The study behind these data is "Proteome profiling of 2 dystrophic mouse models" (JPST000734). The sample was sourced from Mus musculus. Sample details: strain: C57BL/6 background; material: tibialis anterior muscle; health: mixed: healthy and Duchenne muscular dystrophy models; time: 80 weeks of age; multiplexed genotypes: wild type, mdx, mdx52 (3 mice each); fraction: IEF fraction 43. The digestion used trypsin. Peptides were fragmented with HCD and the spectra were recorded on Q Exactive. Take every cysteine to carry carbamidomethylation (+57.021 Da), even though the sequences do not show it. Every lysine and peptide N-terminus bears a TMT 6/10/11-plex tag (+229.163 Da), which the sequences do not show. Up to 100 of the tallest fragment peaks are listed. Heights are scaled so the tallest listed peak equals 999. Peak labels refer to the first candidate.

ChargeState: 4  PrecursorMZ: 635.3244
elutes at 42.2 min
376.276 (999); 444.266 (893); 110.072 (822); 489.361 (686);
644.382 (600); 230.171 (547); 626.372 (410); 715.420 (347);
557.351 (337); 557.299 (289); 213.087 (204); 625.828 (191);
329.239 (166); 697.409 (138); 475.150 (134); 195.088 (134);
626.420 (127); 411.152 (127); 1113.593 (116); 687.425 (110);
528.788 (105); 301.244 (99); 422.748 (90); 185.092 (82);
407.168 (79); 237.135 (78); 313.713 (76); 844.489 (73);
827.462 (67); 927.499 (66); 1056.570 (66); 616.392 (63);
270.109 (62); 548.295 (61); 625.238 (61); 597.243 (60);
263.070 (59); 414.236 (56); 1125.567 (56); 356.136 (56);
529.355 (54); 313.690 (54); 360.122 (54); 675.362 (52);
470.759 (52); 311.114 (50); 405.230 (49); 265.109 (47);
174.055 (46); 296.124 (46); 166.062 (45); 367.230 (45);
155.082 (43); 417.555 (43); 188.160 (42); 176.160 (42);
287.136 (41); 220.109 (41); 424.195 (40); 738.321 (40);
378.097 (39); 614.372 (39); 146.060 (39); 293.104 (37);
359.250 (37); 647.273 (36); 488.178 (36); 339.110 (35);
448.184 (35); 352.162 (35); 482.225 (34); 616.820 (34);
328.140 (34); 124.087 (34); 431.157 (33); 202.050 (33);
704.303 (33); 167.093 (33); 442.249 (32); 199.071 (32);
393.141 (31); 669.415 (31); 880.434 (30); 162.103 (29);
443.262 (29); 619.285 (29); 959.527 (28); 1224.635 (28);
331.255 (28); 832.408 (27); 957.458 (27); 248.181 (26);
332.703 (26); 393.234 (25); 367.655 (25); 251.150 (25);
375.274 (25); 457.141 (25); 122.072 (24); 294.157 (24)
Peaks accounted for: y1 376.276; y2 489.361; y3 626.420; y3^2+ 313.713; y4 844.489; y4^2+ 422.748; y6 1056.570; y6^2+ 528.788; y7 1113.593; y7^2+ 557.299; y8^2+ 625.828; y8^3+ 417.555; y9^2+ 675.362; b1 329.239; b2 444.266; b3 557.351; b4 644.382; b5 715.420; b7 927.499; y1-NH3 359.250; y4-NH3 827.462; y4-NH3^2+ 414.236; y7-H2O^2+ 548.295; y8-H2O^2+ 616.820; b4-H2O 626.372; b5-H2O 697.409; b9-CH4SO 1125.567; b10-CH4SO 1224.635; a1 301.244; a3 529.355; a4 616.392; a5 687.425; internal-GP 155.082; internal-HG-CO 167.093; internal-PD-CO 185.092; internal-HG 195.088; internal-PD 213.087; internal-VH 237.135; internal-HL 251.150; internal-DM[Oxidation] 263.070; internal-GPD 270.109; internal-VHG 294.157; internal-W[Dioxidation]H-CO 328.140; internal-DVH 352.162; internal-W[Dioxidation]H 356.136; internal-PDM[Oxidation] 360.122; internal-DM[Oxidation]D 378.097; internal-HGPD 407.168; internal-PDW[Dioxidation] 431.157; internal-PDM[Oxidation]D 475.150; internal-GPDW[Dioxidation] 488.178; imm H 110.072; cleaved tag 230.171
Interpretation: VDISAPDM[Oxidation]DVHGPDW[Dioxidation]HLK
Confidence: 90%
Calculated mass: 2537.2626 Da
Error: +2.3 ppm
Explained intensity: 83%
Protein's organism: Mus musculus